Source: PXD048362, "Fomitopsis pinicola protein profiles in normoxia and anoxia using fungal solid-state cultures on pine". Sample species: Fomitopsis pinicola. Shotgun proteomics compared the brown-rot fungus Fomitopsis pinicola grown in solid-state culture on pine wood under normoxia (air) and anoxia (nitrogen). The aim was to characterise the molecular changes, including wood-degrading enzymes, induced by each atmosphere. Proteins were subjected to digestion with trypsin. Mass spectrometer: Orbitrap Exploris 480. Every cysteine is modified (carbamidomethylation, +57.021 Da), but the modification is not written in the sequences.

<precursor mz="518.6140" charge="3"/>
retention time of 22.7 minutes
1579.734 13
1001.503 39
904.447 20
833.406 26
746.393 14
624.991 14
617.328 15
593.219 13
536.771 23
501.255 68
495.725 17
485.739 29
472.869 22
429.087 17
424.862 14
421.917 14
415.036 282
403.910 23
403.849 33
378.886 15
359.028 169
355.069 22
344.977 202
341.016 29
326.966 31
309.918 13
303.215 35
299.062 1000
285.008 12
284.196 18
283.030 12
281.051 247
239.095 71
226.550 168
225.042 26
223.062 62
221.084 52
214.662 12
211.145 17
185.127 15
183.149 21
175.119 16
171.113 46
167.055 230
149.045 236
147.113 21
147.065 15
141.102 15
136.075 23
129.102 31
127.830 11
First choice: TPLAVAPASEAQDKR (0.90)
Modified residues: none
Chemical formula: C66H112N20O23
Calculated mass: 1552.8209 Da
Intensity explained: 9%
Measured neutral mass: 1552.820 Da
Order taken from the database: T1-V5, A11-D13
Annotation:
- 175.119: y1
- 303.215: y2
- 617.328: y5
- 746.393: y6
- 833.406: y7
- 904.447: y8
- 1001.503: y9
- 501.255: y9++
- 536.771: y10++
- 171.113: a2
- 284.196: a3